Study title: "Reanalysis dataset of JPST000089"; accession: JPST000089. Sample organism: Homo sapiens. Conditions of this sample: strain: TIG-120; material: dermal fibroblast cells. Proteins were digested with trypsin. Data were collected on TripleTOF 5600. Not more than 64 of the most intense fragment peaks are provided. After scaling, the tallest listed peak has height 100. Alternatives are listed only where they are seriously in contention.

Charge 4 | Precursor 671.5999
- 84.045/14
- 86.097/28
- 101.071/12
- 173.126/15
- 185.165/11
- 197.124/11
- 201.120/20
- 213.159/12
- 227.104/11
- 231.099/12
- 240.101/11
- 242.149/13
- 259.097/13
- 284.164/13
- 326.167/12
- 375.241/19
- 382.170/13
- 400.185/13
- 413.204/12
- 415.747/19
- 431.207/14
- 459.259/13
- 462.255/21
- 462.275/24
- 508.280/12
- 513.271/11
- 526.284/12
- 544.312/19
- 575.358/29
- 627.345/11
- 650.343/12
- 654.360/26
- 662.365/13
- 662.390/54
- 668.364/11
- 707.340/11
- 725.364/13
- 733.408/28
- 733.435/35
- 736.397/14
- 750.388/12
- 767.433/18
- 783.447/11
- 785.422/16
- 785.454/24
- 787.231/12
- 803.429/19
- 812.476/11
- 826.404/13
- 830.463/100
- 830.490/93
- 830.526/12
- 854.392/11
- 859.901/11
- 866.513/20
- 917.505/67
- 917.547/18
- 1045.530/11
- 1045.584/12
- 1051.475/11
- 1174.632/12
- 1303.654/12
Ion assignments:
E-H2O immonium	84.045
L/I immonium	86.097
Q immonium	101.071
a2	173.126
b2	201.120
internal TE	231.099
b3-H2O	284.164
y3	375.241
internal PSQS	400.185
b4-H2O	413.204
y8(2+)	415.747
b4	431.207
y9(2+)	459.259
y4	462.275
b5-H2O	526.284
y5	575.358
b6-H2O	654.360
y6	662.390
y7	733.408
y14(2+)	750.388
b7-H2O	767.433
b7	785.454
y8-H2O	812.476
y8	830.463
y9	917.505
y10	1045.584
y11	1174.632
y12	1303.654
Assignment: VTTEIQLPSQSPVEEQSPASLSSLR
Confidence: confident, 99%
Other candidates: nothing close
PTMs: none
Calculated monoisotopic mass: 2682.3712 Da
Share of listed intensity explained: 54%
Cleavages seen: 14 of 24
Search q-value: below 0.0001
Protein match: LIM domain only protein 7 (LMO7, Q8WWI1)
Location: 857-881
Taxon: Homo sapiens